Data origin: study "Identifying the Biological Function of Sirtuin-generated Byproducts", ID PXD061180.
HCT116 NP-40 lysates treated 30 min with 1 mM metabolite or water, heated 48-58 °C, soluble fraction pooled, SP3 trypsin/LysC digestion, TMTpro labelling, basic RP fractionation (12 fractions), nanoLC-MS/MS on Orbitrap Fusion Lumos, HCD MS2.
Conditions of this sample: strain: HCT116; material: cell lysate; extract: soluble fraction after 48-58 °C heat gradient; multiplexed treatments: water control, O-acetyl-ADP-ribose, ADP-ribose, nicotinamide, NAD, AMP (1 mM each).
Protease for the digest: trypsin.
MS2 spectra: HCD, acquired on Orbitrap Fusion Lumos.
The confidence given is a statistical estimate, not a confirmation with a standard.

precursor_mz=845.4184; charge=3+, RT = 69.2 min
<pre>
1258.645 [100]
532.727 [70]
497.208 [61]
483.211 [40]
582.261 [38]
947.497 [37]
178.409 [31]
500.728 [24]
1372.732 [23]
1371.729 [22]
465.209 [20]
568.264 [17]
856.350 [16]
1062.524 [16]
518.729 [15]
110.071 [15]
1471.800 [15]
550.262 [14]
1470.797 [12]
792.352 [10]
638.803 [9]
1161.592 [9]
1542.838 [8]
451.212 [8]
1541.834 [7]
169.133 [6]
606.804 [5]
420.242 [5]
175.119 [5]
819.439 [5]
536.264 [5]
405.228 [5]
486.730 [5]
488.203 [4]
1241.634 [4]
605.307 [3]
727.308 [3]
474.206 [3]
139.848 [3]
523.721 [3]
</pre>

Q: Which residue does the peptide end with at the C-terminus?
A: Arginine, R.

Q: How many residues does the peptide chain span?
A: Number of residues: 20.

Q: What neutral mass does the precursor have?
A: Neutral mass: 2533.233 Da; formula: (m/z − 1.00728) × 3.

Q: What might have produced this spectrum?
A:
- [TMTpro]-DC[Carbamidomethyl]M[Oxidation]EHAVLPVDGATLAEVMR	99%

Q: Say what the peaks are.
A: 110.071 is imm. H, 175.119 is y1, 405.228 is y3, 420.242 is b1, 488.203 is b5-H2O 2+, 497.208 is b5 2+, 523.721 is b6-H2O 2+, 532.727 is b6 2+, 582.261 is b7 2+, 605.307 is y5, 638.803 is b8 2+, 727.308 is b3, 792.352 is b4-CH4SO, 819.439 is y7, 856.350 is b4, 947.497 is y9, 1062.524 is y10, 1161.592 is y11, 1258.645 is y12, 1371.729 is y13, 1372.732 is y13 isotope, 1470.797 is y14, 1471.800 is y14 isotope, 1541.834 is y15, 1542.838 is y15 isotope

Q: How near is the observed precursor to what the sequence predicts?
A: Calculated m/z 845.4173 implies an error of +1.3 ppm.

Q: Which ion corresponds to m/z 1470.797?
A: The peak at m/z 1470.797 is y14: the last 14 residues (VLPVDGATLAEVMR), charge 1+.

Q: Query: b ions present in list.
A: b1, b3, b4, b5, b6, b7 and b8.

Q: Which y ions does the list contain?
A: y1, y3, y5, y7, y9, y10, y11, y12, y13, y14 and y15.